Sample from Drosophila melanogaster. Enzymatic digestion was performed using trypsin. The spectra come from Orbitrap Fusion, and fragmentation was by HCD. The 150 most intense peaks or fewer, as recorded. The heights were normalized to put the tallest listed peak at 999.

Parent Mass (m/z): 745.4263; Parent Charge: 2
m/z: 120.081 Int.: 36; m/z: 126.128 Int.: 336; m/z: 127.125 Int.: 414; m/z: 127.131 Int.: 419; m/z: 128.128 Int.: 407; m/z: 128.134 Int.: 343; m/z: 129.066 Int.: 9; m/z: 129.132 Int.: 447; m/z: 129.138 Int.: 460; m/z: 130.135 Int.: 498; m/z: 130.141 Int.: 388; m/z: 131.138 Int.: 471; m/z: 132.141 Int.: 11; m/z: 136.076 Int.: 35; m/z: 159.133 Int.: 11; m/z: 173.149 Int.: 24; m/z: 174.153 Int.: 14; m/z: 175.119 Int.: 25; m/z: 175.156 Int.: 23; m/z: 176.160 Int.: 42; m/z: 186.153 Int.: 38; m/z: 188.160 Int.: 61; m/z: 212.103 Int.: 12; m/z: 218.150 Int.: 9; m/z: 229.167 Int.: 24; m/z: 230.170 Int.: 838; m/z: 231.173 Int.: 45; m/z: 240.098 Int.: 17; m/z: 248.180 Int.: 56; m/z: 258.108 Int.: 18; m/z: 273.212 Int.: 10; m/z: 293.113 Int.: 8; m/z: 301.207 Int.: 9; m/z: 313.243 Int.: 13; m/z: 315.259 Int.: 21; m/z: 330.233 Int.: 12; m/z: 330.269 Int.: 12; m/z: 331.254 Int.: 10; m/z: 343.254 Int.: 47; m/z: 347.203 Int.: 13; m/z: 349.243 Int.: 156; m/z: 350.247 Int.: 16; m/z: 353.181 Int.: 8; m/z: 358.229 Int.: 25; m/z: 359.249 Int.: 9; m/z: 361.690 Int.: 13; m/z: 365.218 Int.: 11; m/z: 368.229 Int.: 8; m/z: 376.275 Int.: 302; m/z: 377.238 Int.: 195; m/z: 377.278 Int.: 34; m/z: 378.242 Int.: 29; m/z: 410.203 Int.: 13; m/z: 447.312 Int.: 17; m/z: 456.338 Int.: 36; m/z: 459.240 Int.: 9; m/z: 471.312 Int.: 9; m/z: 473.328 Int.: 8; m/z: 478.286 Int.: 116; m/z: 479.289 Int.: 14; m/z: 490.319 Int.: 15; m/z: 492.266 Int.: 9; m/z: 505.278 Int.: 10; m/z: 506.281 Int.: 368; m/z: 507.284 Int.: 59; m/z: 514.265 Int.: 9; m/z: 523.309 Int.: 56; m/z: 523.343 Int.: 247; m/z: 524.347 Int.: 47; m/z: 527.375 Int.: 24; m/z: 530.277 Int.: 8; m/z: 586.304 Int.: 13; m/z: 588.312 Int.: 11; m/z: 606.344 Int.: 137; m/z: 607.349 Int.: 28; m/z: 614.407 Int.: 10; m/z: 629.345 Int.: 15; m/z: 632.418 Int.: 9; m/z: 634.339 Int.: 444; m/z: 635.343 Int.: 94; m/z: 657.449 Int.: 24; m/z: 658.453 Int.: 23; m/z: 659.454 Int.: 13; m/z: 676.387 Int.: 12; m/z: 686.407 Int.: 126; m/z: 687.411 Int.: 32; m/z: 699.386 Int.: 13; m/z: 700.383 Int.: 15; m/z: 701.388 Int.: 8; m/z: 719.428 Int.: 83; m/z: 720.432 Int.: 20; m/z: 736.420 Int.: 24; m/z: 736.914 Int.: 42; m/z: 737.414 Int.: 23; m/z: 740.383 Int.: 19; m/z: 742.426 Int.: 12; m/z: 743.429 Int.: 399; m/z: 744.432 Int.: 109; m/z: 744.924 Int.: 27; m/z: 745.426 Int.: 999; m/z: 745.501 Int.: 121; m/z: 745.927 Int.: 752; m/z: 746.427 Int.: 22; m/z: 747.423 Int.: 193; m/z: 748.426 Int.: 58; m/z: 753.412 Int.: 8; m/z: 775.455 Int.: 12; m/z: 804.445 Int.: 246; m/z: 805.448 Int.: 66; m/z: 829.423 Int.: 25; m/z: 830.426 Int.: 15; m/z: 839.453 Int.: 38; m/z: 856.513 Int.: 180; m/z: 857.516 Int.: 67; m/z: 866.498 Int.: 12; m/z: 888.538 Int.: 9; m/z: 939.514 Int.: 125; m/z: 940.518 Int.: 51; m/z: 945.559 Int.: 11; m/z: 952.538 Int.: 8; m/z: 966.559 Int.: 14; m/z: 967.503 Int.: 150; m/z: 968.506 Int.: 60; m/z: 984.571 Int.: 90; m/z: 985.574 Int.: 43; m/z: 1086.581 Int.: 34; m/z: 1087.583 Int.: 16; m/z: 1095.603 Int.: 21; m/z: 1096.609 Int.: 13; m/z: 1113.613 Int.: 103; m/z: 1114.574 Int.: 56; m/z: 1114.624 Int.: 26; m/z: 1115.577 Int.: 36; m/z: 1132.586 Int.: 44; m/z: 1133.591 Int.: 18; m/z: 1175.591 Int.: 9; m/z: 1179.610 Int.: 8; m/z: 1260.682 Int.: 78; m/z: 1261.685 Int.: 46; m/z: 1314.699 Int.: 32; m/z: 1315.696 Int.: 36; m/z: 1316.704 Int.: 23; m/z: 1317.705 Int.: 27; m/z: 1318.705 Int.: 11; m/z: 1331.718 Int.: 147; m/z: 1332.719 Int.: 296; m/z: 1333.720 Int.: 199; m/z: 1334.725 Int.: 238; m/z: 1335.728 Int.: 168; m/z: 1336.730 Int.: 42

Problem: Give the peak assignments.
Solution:
y1: 376.275
y2: 523.343
y3: 686.407
y4: 743.429
y5: 856.513
y6: 984.571
y7: 1113.613
b1: 377.238
b2: 506.281
b3: 634.339
b4: 747.423
b5: 804.445
b6: 967.503
b7: 1114.574
y1-NH3: 359.249
y7-H2O: 1095.603
a1: 349.243
a2: 478.286
a3: 606.344
a4: 719.428
a6: 939.514
a7: 1086.581
p-H2O++: 736.420
p-NH3++: 736.914
p++: 745.426
internal EQ-H2O: 240.098
internal EQ: 258.108
immonium F: 120.081
immonium Y: 136.076
whole tag: 230.170
tag reporter: 126.128
tag reporter: 127.125
tag reporter: 127.131
tag reporter: 128.128
tag reporter: 128.134
tag reporter: 129.132
tag reporter: 129.138
tag reporter: 130.135
tag reporter: 130.141
tag reporter: 131.138
tag reporter M+1: 132.141
whole tag M+1: 231.173
a1 M+1: 350.247
y1 M+1: 377.278
b1 M+1: 378.242
a2 M+1: 479.289
b2 M+1: 507.284
y2 M+1: 524.347
a3 M+1: 607.349
b3 M+1: 635.343
y3 M+1: 687.411
a4 M+1: 720.432
p-NH3++ M+1: 737.414
y4 M+1: 744.432
p++ M+1: 745.927
p++ M+2: 746.427
b4 M+1: 748.426
b5 M+1: 805.448
y5 M+1: 857.516
a6 M+1: 940.518
b6 M+1: 968.506
y6 M+1: 985.574
a7 M+1: 1087.583
y7-H2O M+1: 1096.609
y7 M+1: 1114.624
b7 M+1: 1115.577

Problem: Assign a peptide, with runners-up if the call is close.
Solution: {"[+229.1629]-FEQLGYFK[+229.1629]": "99%"}